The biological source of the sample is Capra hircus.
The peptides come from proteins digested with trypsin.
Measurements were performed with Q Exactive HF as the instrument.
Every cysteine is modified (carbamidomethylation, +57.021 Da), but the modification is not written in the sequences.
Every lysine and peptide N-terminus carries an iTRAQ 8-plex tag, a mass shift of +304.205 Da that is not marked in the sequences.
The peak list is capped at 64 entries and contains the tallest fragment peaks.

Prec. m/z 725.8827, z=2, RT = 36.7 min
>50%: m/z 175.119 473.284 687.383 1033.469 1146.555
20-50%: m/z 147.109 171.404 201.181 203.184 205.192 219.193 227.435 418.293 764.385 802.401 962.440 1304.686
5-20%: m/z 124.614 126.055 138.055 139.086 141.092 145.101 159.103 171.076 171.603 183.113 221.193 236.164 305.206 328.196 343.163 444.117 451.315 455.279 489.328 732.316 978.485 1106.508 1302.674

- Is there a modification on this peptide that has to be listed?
  Modifications to report: none.

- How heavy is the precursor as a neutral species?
  Neutral mass: 1449.751 Da; formula: (m/z − 1.00728) × 2.

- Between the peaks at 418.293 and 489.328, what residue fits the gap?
  The gap is 71.035, which matches alanine (A), residue mass 71.037.

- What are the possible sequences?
  LACDVDQVAR 0.99

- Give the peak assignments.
  y_1 175.119, y_3-NH3 328.196, VDQ internal 343.163, b_1 418.293, y_4 473.284, b_2 489.328, y_6 687.383, b_4 764.385, y_7 802.401, y_8 962.440, b_6 978.485, y_9 1033.469